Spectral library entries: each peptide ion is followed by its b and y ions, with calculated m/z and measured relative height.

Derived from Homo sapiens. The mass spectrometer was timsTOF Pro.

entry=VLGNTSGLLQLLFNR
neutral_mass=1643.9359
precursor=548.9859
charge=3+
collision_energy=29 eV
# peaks
436.230(45)[y3] 549.314(66)[y4] 629.325(34)[b7] 662.398(38)[y5] 790.457(100)[y6] 1016.625(58)[y8]
1096.636(75)[b11]
$$$$

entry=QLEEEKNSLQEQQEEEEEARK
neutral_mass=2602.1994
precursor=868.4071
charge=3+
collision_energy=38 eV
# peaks
242.150(56)[b2] 303.214(46)[y2] 371.193(17)[b3] 374.251(49)[y3] 381.193(68)[y6++] 445.714(51)[y7++]
500.235(42)[b4] 503.294(61)[y4] 510.236(62)[y8++] 574.265(100)[y9++] 600.299(43)[b10++] 629.278(17)[b5]
632.336(51)[y5] 638.294(35)[y10++] 664.820(24)[b11++] 702.815(60)[y11++] 728.849(30)[b12++] 757.373(8)[b6]
761.379(69)[y6] 766.845(52)[y12++] 792.879(35)[b13++] 823.387(34)[y13++] 857.400(54)[b14++] 866.903(56)[y14++]
871.416(47)[b7] 890.421(42)[y7] 921.921(48)[b15++] 923.924(96)[y15++] 958.448(21)[b8] 986.443(38)[b16++]
987.972(32)[y16++] 1019.464(48)[y8] 1052.493(34)[y17++] 1071.532(16)[b9] 1117.014(76)[y18++] 1147.523(26)[y9]
1181.536(39)[y19++] 1199.590(62)[b10] 1229.054(25)[b20++] 1238.078(49)[y20++] 1275.581(33)[y10] 1328.633(27)[b11]
1404.624(39)[y11] 1456.691(24)[b12]
$$$$

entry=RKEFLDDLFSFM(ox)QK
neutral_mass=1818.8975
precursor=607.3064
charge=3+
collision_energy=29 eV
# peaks
328.657(52)[y5++] 395.216(64)[b6++] 414.246(57)[b3] 422.207(34)[y3] 452.730(60)[b7++] 509.272(50)[b8++]
561.314(59)[b4] 569.275(8)[y4] 656.307(100)[y5] 674.398(32)[b5] 789.425(8)[b6] 803.376(45)[y6]
904.452(42)[b7] 1017.536(16)[b8] 1031.487(9)[y8]
$$$$

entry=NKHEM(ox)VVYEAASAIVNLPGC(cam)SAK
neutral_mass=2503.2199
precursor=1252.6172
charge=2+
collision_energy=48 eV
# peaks
619.287(100)[y6] 732.371(82)[y7] 846.414(31)[y8] 854.419(51)[b7] 1017.482(68)[b8]
$$$$

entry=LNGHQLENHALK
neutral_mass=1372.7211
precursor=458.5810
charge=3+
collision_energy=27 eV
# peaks
234.650(13)[y4++] 260.197(36)[y2] 331.234(42)[y3] 422.215(34)[b4] 468.293(62)[y4] 522.255(40)[b9++]
545.294(44)[y9++] 550.273(54)[b5] 557.773(44)[b10++] 573.804(41)[y10++] 582.336(27)[y5] 630.826(67)[y11++]
663.357(38)[b6] 711.378(100)[y6] 792.400(27)[b7] 824.462(18)[y7] 906.443(13)[b8] 952.521(28)[y8]
1089.580(40)[y9]
$$$$

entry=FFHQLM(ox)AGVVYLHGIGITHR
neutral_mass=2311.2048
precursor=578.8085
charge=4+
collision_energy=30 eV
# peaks
295.144(29)[b2] 410.694(29)[b6++] 413.226(29)[y3] 432.203(25)[b3] 445.751(35)[y8++] 474.723(29)[b8++]
502.293(42)[y9++] 524.258(48)[b9++] 526.310(19)[y4] 560.262(44)[b4] 583.331(100)[y5] 583.825(58)[y10++]
633.359(46)[y11++] 655.324(35)[b11++] 673.346(43)[b5] 682.893(26)[y12++] 696.415(28)[y6] 711.404(21)[y13++]
746.923(28)[y14++] 753.437(75)[y7] 820.381(5)[b6] 890.495(43)[y8] 891.418(36)[b7] 948.440(22)[b8]
1003.580(14)[y9] 1166.643(15)[y10] 1309.640(16)[b11]
$$$$